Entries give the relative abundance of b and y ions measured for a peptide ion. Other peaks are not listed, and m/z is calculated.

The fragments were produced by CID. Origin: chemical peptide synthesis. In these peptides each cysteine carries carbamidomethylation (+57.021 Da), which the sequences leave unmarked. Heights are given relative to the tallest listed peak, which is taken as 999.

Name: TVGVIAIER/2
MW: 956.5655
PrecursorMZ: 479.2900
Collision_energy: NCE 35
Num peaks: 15
175.119 10 y1+
201.123 280 b2+
258.145 70 b3+
304.162 50 y2+
357.213 260 b4+
379.232 10 y7++
417.246 90 y3+
428.766 10 y8++
470.297 200 b5+
488.283 220 y4+
541.334 40 b6+
601.367 539 y5+
654.419 20 b7+
700.435 30 y6+
757.457 999 y7+

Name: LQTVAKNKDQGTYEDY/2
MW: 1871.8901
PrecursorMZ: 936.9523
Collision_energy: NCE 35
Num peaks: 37
297.108 30 y2+
343.198 60 b3+
426.151 30 y3+
442.266 50 b4+
513.303 70 b5+
559.735 10 y9++
563.814 20 b10++
589.214 110 y4+
592.325 20 b11++
616.757 10 y10++
641.398 90 b6+
642.849 80 b12++
680.804 30 y11++
690.262 40 y5+
716.323 110 y12++
724.381 130 b13++
747.283 90 y6+
755.441 150 b7+
765.857 50 y13++
788.902 170 b14++
816.381 260 y14++
846.415 999 b15++
875.342 400 y7+
880.410 30 y15++
883.536 220 b8+
990.369 120 y8+
998.563 709 b9+
1118.464 200 y9+
1126.621 370 b10+
1183.643 130 b11+
1232.507 470 y10+
1284.691 280 b12+
1360.602 260 y11+
1431.639 400 y12+
1447.754 70 b13+
1530.707 80 y13+
1631.755 140 y14+

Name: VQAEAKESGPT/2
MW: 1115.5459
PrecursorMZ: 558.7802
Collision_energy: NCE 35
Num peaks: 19
217.118 40 y2+
228.134 260 b2+
274.140 20 y3+
299.171 80 b3+
361.172 20 y4+
428.214 120 b4+
445.217 10 y9++
450.725 20 b9++
490.214 60 y5+
499.251 260 b5+
509.246 110 y10++
618.309 80 y6+
627.346 20 b6+
689.346 170 y7+
756.389 30 b7+
818.389 190 y8+
843.421 70 b8+
889.426 999 y9+
900.442 90 b9+

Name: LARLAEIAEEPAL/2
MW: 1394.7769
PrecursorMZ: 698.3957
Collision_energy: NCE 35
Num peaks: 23
203.139 10 y2+
300.192 410 y3+
341.230 20 b3+
429.234 80 y4+
454.314 20 b4+
484.282 90 b9++
525.351 50 b5+
548.803 50 b10++
558.277 60 y5+
597.330 190 b11++
606.335 20 y11++
629.314 180 y6+
632.848 350 b12++
641.854 40 y12++
654.393 240 b6+
742.398 60 y7+
767.477 380 b7+
838.515 160 b8+
871.441 30 y8+
967.557 250 b9+
1055.562 20 y10+
1096.600 999 b10+
1264.690 10 b12+

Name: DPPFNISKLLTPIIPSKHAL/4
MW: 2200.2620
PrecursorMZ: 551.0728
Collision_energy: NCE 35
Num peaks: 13
213.087 20 b2+
326.692 40 y6++
383.235 10 y7++
488.303 30 y9++
538.827 20 y10++
595.369 10 y11++
613.843 20 b11++
631.384 30 y17+++
652.378 110 y6+
662.369 10 b12++
663.735 999 y18+++
718.911 70 b13++
775.453 20 b14++

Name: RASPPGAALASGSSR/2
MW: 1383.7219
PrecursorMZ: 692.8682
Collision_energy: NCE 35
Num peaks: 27
228.146 87 b2+
315.178 217 b3+
354.693 43 b8++
406.204 87 y4+
411.235 87 b9++
446.754 87 b10++
487.257 87 y11++
493.237 130 y5+
535.783 652 y12++
564.274 87 y6+
566.305 87 b6+
637.342 174 b7+
677.358 956 y7+
708.379 391 b8+
748.395 130 y8+
819.432 87 y9+
821.463 478 b9+
876.453 130 y10+
892.500 565 b10+
973.506 348 y11+
979.532 304 b11+
1036.553 217 b12+
1070.559 999 y12+
1123.585 174 b13+
1157.591 521 y13+
1210.617 348 b14+
1228.628 695 y14+

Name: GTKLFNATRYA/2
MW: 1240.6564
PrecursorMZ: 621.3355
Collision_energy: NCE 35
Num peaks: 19
253.118 40 y2+
287.171 30 b3+
400.255 310 b4+
409.219 80 y3+
478.253 60 y8++
495.280 360 b9++
510.267 150 y4+
542.301 420 y9++
547.324 200 b5+
576.812 490 b10++
581.304 250 y5+
661.367 20 b6+
695.347 320 y6+
732.404 50 b7+
833.452 10 b8+
842.416 999 y7+
955.500 380 y8+
989.553 70 b9+
1083.595 10 y9+